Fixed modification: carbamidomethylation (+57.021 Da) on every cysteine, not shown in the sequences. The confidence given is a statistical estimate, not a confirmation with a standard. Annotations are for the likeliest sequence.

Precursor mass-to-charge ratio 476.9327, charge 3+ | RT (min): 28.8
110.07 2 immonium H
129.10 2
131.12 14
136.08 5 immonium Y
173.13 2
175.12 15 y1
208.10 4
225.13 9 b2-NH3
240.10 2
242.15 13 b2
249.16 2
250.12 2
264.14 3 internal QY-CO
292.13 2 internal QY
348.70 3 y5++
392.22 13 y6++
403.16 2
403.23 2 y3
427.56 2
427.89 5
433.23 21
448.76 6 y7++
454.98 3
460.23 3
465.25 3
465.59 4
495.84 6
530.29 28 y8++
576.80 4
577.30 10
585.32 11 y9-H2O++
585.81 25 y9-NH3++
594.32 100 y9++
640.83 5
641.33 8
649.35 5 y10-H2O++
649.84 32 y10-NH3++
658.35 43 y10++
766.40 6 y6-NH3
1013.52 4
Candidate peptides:
1. IQQYISHRN(deam)IR, probability 99%
Modifications: deamidation on N9; Calculated mass: 1427.7633 Da; Error: +9.0 ppm; Bonds covered: 8 of 10; Measured neutral mass: 1427.776 Da; Stretches of unproven order: H7-R8, N9-I10

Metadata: Taxon: Homo sapiens. The peptides result from digestion with trypsin. Note that fragmentation was by HCD.